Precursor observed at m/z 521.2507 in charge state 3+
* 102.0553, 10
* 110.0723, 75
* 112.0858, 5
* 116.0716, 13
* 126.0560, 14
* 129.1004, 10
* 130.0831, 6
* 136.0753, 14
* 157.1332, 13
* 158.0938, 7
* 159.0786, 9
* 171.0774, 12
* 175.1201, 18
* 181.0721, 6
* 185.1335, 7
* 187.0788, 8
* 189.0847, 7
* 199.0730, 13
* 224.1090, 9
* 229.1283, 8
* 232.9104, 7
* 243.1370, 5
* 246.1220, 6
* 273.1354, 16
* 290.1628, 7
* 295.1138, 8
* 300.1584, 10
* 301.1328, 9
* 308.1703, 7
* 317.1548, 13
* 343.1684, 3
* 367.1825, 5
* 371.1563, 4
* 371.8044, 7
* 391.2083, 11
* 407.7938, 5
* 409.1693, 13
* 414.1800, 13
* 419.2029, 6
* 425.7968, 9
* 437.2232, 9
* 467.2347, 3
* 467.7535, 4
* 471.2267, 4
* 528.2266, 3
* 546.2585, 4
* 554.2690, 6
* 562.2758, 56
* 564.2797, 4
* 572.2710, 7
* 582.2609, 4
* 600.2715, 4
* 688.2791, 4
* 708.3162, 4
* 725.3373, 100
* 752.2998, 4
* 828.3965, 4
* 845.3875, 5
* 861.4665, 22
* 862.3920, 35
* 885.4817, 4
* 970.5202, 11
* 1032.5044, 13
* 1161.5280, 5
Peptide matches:
1. ESALEGLHYMNAAR - 90%
Modifications: none
Elemental formula: C66H104N20O22S
Precursor error: -3.3 ppm
Bond coverage: 6 of 13
Protein: DUF1542 domain-containing protein (Cgl2422, Q8NMZ1)
Protein positions: 110-123
Measured neutral mass: 1560.730 Da
Explained peaks:
102.0553 a1
110.0723 imm H
112.0858 imm R-NH3
136.0753 imm Y
158.0938 y1-NH3
175.1201 y1
189.0847 a2
199.0730 b2-H2O
229.1283 y2-NH3
308.1703 int GLH
419.2029 b8++
562.2758 y5
572.2710 y10-H2O++
708.3162 y6-NH3
725.3373 y6
845.3875 y7-NH3
862.3920 y7
1032.5044 y9
1161.5280 y10

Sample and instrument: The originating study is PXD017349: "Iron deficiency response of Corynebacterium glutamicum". The sample analysed here came from Corynebacterium glutamicum ATCC 13032. The sample: strain: ATCC 13032; genotype: wild type; material: cells; medium: glucose minimal medium; time: late exponential phase; treatment: regular iron; dose: 36 µM iron. Digestion: trypsin. Instrument = TripleTOF 6600.